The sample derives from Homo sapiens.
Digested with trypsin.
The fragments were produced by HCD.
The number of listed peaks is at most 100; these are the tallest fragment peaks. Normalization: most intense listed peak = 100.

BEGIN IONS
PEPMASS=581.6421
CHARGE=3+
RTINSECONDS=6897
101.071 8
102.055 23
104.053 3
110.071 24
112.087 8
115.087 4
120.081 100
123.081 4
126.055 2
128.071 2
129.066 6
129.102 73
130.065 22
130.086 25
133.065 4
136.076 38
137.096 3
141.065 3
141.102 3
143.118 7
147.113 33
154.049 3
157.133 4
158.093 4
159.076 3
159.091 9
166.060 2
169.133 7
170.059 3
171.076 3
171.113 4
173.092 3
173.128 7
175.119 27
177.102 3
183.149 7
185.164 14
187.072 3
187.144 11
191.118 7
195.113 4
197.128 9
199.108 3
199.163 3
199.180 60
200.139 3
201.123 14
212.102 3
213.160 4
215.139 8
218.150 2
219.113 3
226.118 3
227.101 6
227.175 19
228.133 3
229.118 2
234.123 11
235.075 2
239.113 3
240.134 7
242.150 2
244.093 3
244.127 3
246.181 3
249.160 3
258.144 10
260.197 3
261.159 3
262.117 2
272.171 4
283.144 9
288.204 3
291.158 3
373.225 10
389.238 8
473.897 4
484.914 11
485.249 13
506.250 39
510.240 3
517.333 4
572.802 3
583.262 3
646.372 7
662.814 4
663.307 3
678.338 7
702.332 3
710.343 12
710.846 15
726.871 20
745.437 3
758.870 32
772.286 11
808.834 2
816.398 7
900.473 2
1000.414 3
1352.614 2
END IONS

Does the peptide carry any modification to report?
Yes. Modification(s): oxidation on M7.

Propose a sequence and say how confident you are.
LLPPEWM[Oxidation]DVEKLEK (near certain, 99%)

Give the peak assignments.
102.055 imm E; 104.053 imm M; 129.102 y1-H2O; 130.086 y1-NH3; 147.113 y1; 159.091 imm W; 199.180 a2; 227.175 b2; 258.144 y2-H2O; 373.225 y6(2+); 389.238 y3; 473.897 y11(3+); 506.250 y12(3+); 517.333 y4; 646.372 y5; 710.343 y11(2+); 710.846 y11(2+) isotope; 726.871 y12-CH4SO(2+); 745.437 y6; 758.870 y12(2+)